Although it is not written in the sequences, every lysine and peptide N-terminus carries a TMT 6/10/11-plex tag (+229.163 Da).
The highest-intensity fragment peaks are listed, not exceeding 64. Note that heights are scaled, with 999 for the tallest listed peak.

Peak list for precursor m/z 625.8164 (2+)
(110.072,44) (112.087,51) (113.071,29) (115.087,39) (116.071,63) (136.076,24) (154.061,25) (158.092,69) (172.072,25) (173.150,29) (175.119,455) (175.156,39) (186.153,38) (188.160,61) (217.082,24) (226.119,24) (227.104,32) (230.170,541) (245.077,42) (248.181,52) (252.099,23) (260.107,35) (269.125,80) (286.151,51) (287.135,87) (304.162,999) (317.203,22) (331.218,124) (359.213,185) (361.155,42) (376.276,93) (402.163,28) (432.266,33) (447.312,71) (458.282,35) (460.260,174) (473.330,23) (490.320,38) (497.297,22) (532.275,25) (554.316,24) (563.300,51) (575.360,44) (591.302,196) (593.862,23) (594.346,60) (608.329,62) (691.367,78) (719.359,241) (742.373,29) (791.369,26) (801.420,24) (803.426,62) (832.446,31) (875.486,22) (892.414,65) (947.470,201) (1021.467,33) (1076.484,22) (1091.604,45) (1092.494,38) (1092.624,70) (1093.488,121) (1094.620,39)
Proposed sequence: ETMQIDER [0.99]
Modifications: only the fixed ones | Precursor mass error: +0.6 ppm | Bonds covered: 7 of 7 | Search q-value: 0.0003 | From protein: Pre-mRNA-splicing factor SLU7 (SLU7, O95391) | Location: 541-548 | Neutral mass: 1249.618 Da | Order not shown by the fragments: none
Peak labels: y2 304.162; tag ion 230.170; y1 175.119; b4 719.359; b6 947.470; b3 591.302; b1 359.213; b2 460.260; a1 331.218; y2-NH3 287.135; a4 691.367; y1-NH3 158.092; y7 892.414; y2-H2O 286.151; Imm-R-NH3 112.087; a3 563.300; internal TMQ 361.155; internal DE 245.077; internal MQ 260.107; a2 432.266; b5 832.446; y3-NH3 402.163; y6 791.369; y4 532.275; internal DE-CO 217.082

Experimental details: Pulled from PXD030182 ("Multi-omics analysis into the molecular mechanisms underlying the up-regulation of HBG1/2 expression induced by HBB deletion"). The sample was sourced from Homo sapiens. The sample: strain: HUDEP2; material: cells; mixed conditions: wild type and HBB knockout. Protease: trypsin. Precursors were fragmented using HCD; instrument: LTQ Orbitrap.